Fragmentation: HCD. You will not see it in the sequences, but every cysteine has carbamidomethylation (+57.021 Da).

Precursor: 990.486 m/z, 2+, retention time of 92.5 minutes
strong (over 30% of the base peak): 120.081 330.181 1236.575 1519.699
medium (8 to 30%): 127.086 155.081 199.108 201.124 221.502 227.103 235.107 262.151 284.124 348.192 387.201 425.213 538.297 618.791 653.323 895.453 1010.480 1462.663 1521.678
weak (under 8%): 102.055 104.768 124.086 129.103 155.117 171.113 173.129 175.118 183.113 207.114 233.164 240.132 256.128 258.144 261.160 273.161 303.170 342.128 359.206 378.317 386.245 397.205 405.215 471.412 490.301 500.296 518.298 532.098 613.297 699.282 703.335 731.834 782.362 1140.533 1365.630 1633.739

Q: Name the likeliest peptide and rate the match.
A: LSFLGPEPEDLEDLYSR
Assignment confidence: 99%

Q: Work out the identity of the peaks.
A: Imm-F (120.081), y10 (1236.575), b3-H2O (330.181), y13 (1519.699), y12 (1462.663), int PE (227.103), b3 (348.192), y4 (538.297), int GP (155.081), y10++ (618.791), int GPE (284.124), int PE-CO (199.108), y7 (895.453), y8 (1010.480), int GP-CO (127.086), y3 (425.213), y2 (262.151), y5 (653.323), b2 (201.124), int SF (235.107), int FL-CO (233.164), y6 (782.362), y1 (175.118), int PED (342.128), int SF-CO (207.114), int SFLG (405.215), int LG (171.113), b2-H2O (183.113), a5 (490.301), int LGPE (397.205), y12++ (731.834), y11 (1365.630), int FL (261.160), a2 (173.129), int PEDLED (699.282), b5 (518.298), Imm-E (102.055)

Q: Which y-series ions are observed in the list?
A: y1, y2, y3, y4, y5, y6, y7, y8, y10, y11, y12 and y13.

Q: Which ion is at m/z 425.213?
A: That's y3 at m/z 425.213, in other words the last 3 residues (YSR), charge 1+.

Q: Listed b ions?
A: b2, b3 and b5.